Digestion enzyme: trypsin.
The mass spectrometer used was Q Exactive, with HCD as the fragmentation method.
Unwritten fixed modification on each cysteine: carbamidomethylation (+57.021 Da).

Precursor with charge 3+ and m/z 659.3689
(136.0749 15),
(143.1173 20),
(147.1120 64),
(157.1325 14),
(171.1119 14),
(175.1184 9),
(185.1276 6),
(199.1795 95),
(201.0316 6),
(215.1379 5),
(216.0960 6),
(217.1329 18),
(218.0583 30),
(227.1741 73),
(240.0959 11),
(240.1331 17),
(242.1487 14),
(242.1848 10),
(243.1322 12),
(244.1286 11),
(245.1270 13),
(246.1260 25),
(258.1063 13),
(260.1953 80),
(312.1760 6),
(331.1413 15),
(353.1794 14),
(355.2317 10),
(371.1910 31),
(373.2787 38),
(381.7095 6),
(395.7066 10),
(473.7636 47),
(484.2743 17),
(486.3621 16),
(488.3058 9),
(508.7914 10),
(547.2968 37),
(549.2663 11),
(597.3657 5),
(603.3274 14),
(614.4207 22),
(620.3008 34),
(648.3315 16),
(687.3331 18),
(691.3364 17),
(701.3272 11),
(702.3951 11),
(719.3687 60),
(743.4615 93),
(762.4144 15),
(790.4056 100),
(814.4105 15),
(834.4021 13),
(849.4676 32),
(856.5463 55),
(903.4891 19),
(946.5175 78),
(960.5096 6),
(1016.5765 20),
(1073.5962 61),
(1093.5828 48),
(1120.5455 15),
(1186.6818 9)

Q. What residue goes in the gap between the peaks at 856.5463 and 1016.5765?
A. The gap is 160.0302, which matches cysteine (C) with carbamidomethylation, residue mass 160.0306.

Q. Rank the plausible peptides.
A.
1) AADKYAVALGCIEQLLLK (prob. 0.99)

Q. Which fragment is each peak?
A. 136.0749 immonium Y, 143.1173 internal AV-CO, 147.1120 y1, 157.1325 internal AL-CO, 171.1119 internal AV, 185.1276 internal AL, 199.1795 internal LL-CO, 215.1379 internal IE-CO, 218.0583 internal GC, 227.1741 internal LL, 240.0959 b3-H2O, 242.1487 internal QL, 242.1848 y2-H2O, 243.1322 internal IE, 244.1286 internal DK, 258.1063 b3, 260.1953 y2, 331.1413 internal LGC, 353.1794 internal IEQ-H2O, 355.2317 internal QLL, 371.1910 internal IEQ, 373.2787 y3, 395.7066 b8²⁺, 484.2743 internal IEQL, 486.3621 y4, 508.7914 y8²⁺, 549.2663 b5, 614.4207 y5, 620.3008 b6, 719.3687 b7, 743.4615 y6, 762.4144 a8, 790.4056 b8, 856.5463 y7, 903.4891 b9, 960.5096 b10, 1016.5765 y8, 1073.5962 y9, 1120.5455 b11, 1186.6818 y10

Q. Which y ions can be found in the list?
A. y1, y2, y3, y4, y5, y6, y7, y8, y9 and y10.

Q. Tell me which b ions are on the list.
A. b3, b5, b6, b7, b8, b9, b10 and b11.

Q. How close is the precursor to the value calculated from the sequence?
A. Expected m/z 659.3677; deviation +1.8 ppm.

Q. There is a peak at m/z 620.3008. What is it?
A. At m/z 620.3008: b6, corresponding to the first 6 residues (AADKYA), charge 1+.